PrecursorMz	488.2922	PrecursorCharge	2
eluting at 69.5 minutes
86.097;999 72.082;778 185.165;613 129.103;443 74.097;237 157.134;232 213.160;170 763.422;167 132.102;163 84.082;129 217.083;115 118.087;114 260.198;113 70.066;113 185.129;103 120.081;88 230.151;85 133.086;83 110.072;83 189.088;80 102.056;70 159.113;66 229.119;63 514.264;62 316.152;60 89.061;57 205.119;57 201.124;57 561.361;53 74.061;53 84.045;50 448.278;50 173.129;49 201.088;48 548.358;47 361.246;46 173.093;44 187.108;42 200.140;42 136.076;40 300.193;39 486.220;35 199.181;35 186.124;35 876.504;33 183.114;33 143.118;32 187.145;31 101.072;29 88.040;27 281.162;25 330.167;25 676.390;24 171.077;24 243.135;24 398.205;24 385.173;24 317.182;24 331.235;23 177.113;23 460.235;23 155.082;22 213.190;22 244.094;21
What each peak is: 72.082 -> imm V, 74.061 -> imm T, 84.082 -> imm K-17, 86.097 -> imm L/I, 88.040 -> imm D, 132.102 -> y1, 171.077 -> int ST-18, 173.129 -> int LS-28, 183.114 -> int LS-18, 185.165 -> a2, 189.088 -> int ST, 201.124 -> int LS, 213.160 -> b2, 229.119 -> int DL, 230.151 -> int TK, 260.198 -> y2, 300.193 -> b3, 316.152 -> int LSD, 317.182 -> int STK, 361.246 -> y3, 448.278 -> y4, 561.361 -> y5, 676.390 -> y6, 763.422 -> y7, 876.504 -> y8
Candidate: VLSDLSTKL
Estimated probability: 99%
Alternatives: none close
Formula: C43H78N10O15
Monoisotopic mass: 974.5648 Da
Mass error: +5.2 ppm
Cleavages seen: 8 of 8
Observed mass: 974.570 Da
Residues the ladder does not order: none

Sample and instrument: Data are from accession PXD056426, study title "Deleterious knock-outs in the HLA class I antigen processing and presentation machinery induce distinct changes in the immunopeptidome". The sample originates from Homo sapiens. Conditions of this sample: strain: HAP1; material: cultured cells; extract: HLA class I immunopeptides (W6/32 immunoprecipitation). Protease treatment was omitted before the peptides were measured. Fragmentation was carried out by HCD, with Q Exactive HF as the instrument.